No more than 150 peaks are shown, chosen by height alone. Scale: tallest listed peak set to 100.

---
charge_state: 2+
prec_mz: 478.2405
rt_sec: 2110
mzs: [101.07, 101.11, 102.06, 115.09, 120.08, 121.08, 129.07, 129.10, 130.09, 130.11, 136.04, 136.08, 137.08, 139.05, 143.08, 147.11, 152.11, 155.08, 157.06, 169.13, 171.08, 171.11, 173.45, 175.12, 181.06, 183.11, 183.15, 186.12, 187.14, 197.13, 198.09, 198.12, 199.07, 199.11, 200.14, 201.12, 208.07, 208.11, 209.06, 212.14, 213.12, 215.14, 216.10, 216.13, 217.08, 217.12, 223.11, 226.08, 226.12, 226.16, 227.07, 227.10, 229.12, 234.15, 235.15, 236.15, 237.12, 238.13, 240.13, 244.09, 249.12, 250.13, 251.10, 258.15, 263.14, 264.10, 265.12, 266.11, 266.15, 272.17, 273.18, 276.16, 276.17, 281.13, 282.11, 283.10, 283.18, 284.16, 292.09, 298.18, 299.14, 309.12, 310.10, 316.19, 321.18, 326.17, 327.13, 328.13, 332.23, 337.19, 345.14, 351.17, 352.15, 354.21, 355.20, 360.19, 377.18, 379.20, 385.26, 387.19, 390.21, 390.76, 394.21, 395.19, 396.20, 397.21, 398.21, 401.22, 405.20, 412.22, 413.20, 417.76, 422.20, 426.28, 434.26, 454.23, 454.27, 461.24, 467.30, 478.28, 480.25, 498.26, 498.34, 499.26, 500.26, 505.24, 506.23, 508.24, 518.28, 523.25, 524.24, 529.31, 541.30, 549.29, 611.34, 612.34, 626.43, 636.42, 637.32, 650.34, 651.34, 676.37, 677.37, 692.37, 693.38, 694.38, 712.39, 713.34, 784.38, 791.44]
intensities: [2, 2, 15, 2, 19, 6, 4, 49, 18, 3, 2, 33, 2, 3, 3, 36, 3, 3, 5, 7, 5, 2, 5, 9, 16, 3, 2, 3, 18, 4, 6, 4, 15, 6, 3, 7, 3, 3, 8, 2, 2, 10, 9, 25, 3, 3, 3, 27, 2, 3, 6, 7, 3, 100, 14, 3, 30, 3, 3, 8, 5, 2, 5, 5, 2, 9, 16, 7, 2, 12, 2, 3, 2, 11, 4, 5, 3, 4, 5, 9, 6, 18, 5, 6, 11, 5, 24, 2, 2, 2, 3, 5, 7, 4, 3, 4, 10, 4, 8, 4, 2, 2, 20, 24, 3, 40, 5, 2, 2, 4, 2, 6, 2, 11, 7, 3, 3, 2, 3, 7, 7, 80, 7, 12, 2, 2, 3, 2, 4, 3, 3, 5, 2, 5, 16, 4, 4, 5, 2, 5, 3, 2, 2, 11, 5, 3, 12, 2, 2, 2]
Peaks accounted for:
147.11 → y1 +K
234.15 → y2 +S
397.21 → y3 +Y
498.26 → y4 +T
611.34 → y5 +I
712.39 → y6 +T
244.09 → b2 +EN
345.14 → b3 +T
129.10 → y1-H2O
130.09 → y1-NH3
216.13 → y2-H2O
217.12 → y2-NH3
379.20 → y3-H2O
480.25 → y4-H2O
226.08 → b2-H2O
227.07 → b2-NH3
327.13 → b3-H2O
102.06 → a1
216.10 → a2
187.14 → internal TI-CO
197.13 → internal TI-H2O
215.14 → internal TI
223.11 → internal YS-CO
237.12 → internal TY-CO
251.10 → internal YS
265.12 → internal TY
298.18 → internal TIT-H2O
316.19 → internal TIT
352.15 → internal TYS
101.11 → immonium K
136.08 → immonium Y
130.11 → y1-H2O 13C
137.08 → immonium Y 13C
238.13 → internal TY-CO 13C
328.13 → b3-H2O 13C
398.21 → y3 13C
499.26 → y4 13C
500.26 → y4 13C2
612.34 → y5 13C
Potential peptides:
1) ENTITYSK: secure, 99%
Error: +0.6 ppm | Intensity explained: 54% | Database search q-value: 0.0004 | Organism: Fusobacterium nucleatum | Stretches of unproven order: E1-N2

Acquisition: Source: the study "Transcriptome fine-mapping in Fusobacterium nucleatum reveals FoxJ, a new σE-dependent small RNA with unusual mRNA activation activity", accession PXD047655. Origin (species): Fusobacterium nucleatum subsp. nucleatum ATCC 23726. Recorded for this sample: strain: ATCC 23726; material: cells; genome: NZ_CP028109.1. The proteins underwent trypsin digestion. MS instrument: Orbitrap Fusion | fragmentation: HCD.